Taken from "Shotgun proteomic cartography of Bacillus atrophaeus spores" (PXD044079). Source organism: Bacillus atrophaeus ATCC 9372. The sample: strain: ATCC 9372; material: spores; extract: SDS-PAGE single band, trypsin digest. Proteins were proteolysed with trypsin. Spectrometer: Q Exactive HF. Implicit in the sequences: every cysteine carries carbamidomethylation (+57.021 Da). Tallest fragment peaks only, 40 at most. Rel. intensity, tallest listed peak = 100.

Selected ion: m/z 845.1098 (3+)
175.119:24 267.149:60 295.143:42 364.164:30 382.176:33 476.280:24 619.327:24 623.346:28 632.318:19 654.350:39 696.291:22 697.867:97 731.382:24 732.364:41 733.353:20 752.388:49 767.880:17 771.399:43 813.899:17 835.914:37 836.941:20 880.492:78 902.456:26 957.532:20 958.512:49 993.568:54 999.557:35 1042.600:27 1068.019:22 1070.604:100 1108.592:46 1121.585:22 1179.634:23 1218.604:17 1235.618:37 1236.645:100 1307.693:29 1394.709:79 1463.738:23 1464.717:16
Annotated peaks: y5 (632.32), y6 +V (731.38), y8 +NL (958.51), y9 +Y (1121.59), y10 +N (1235.62), y12 +PM (1463.74), y12++ (732.36), y13++ +A (767.88), b8 (999.56), b9 +A (1070.60), y10-NH3 (1218.60), b12-H2O (1394.71), b12-H2O++ (697.87), a9 (1042.60)
Leading candidate: MLKREDLIAPMNYNLVNEIEK
P(correct): 90%
Could also be: none found
Molecular formula: C111H185N29O34S2; Calculated mass: 2532.3080 Da; Matched intensity: 39%; Bonds covered: 7 of 20; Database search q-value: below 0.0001; Order not fixed by the main ion series: M1-I8, P10-M11, N14-L15, N17-K21